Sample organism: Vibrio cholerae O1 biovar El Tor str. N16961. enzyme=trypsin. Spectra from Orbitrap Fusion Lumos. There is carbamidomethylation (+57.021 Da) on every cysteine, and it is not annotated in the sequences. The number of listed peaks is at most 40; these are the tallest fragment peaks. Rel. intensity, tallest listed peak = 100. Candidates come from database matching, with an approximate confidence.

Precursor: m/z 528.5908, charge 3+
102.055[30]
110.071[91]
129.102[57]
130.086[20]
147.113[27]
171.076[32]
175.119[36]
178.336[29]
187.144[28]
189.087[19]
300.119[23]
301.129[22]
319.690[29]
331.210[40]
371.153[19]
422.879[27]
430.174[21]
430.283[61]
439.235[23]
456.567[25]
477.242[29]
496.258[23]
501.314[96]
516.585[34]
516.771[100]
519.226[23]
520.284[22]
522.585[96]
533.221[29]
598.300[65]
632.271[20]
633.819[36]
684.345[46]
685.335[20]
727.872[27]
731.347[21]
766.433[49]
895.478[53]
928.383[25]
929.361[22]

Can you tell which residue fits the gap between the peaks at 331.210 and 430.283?
That is a gap of 99.073, so it matches valine (V) (residue mass 99.068).

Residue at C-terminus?
R = arginine.

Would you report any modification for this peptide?
No.

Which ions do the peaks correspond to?
175.12 = y1 +R, 331.21 = y3 +VG, 430.28 = y4 +V, 501.31 = y5 +A, 319.69 = y6++ +H, 766.43 = y8 +AG, 895.48 = y9 +E, 516.77 = y10++ +H, 598.30 = y11++ +Y, 633.82 = y12++ +A, 684.35 = y13++ +T, 456.57 = y13+++, 727.87 = y14++ +S, 439.24 = y9-H2O++, 300.12 = b3-H2O, 371.15 = b4-H2O, 928.38 = b9-H2O, 533.22 = b10-H2O++, 102.06 = a1, 189.09 = a2, 522.59 = precursor-H2O+++, 301.13 = internal YH, 430.17 = internal YHE, 110.07 = imm H

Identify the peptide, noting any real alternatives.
{"ESTAYHEAGHAVVGR": 0.99}